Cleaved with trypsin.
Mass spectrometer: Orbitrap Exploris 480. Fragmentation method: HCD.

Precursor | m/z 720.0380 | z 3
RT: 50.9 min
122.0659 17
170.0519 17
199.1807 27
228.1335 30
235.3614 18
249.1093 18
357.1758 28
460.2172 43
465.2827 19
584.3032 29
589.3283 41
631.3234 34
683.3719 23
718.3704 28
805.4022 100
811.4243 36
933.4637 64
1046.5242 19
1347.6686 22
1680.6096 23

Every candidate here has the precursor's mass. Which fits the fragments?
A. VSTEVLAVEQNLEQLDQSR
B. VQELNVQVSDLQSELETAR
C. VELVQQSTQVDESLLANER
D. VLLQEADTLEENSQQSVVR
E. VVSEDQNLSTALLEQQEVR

VQELNVQVSDLQSELETAR, choice B.

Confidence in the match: high, 99%
Matched peaks:
* 228.1335 = b2
* 357.1758 = b3
* 584.3032 = b5
* 589.3283 = y5
* 683.3719 = b6
* 718.3704 = y6
* 805.4022 = y7
* 811.4243 = b7
* 933.4637 = y8
* 1347.6686 = y12